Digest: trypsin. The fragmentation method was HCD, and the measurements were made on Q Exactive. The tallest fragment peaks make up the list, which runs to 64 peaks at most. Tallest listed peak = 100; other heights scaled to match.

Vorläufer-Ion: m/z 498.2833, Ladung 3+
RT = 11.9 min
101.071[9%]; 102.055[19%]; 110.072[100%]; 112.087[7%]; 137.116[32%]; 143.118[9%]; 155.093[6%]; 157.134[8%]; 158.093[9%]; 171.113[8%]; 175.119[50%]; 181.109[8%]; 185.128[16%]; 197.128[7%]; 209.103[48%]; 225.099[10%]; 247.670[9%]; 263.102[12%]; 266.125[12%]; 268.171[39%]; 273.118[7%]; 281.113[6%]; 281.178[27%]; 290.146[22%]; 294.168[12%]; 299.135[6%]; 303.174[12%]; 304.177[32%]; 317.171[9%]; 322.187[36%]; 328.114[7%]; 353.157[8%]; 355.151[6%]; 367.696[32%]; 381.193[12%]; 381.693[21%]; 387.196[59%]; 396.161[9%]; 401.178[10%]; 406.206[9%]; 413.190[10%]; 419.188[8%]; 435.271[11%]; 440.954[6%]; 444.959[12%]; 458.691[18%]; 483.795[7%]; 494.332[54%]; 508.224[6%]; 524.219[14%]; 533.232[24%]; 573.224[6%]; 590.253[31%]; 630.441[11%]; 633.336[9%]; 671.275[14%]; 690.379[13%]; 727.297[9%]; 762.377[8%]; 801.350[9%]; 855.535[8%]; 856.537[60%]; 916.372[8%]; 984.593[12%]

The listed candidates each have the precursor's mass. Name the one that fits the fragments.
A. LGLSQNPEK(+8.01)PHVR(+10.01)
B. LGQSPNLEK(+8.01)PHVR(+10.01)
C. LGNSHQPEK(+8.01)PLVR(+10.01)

Final answer: C, LGNSHQPEK(+8.01)PLVR(+10.01). Matching b and y ions: 3 for A, 3 for B and 8 for C.

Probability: 99%
What each peak is:
immonium H	110.07
y7	856.54
y4	494.33
immonium E	102.06
y1	185.13
y12(2+)	690.38
y8	984.59
y5	630.44
internal GNSH	396.16
immonium Q	101.07
y4(2+)	247.67
a2	143.12
internal SHQ	353.16
b2	171.11
y8-H2O(2+)	483.80